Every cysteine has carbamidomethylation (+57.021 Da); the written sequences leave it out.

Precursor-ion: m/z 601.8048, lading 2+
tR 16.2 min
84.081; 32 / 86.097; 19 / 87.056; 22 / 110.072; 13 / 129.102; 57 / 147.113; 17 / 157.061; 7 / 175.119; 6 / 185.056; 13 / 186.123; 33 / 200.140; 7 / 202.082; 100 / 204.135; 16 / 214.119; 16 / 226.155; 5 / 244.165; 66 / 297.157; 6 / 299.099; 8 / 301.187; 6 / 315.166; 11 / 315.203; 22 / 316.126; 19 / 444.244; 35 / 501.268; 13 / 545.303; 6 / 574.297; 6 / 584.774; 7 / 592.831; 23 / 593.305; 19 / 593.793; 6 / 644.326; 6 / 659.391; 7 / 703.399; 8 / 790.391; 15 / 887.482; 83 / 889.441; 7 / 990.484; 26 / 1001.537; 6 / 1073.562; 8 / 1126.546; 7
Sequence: SNNPSSTSLAPK
Confidence: very high, 99%
Other possibilities: none close
Molecular formula: C49H83N15O20; Mass error: +1.0 ppm; Explained intensity: 67%; Bond coverage: 6 of 11; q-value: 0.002; Observed mass: 1201.595 Da; Stretches of unproven order: S1-N2, P4-S5, S6-L9
Matched peaks:
84.081; 32 [imm K-NH3] / 86.097; 19 [imm L/I] / 87.056; 22 [imm N] / 110.072; 13 [?] / 129.102; 57 [y1-H2O] / 147.113; 17 [y1] / 157.061; 7 [?] / 175.119; 6 [?] / 185.056; 13 [b2-NH3] / 186.123; 33 [?] / 200.140; 7 [?] / 202.082; 100 [b2] / 204.135; 16 [?] / 214.119; 16 [?] / 226.155; 5 [y2-H2O] / 244.165; 66 [y2] / 297.157; 6 [?] / 299.099; 8 [b3-NH3] / 301.187; 6 [?] / 315.166; 11 [?] / 315.203; 22 [y3] / 316.126; 19 [b3] / 444.244; 35 [y9 2+] / 501.268; 13 [y10 2+] / 545.303; 6 [?] / 574.297; 6 [?] / 584.774; 7 [?] / 592.831; 23 [?] / 593.305; 19 [?] / 593.793; 6 [?] / 644.326; 6 [?] / 659.391; 7 [?] / 703.399; 8 [y7] / 790.391; 15 [?] / 887.482; 83 [y9] / 889.441; 7 [?] / 990.484; 26 [?] / 1001.537; 6 [y10] / 1073.562; 8 [?] / 1126.546; 7 [?]

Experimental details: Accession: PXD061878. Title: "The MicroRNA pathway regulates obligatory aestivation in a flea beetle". Sample: Psylliodes chrysocephalus. Enzyme: trypsin. Acquisition: HCD on Q Exactive.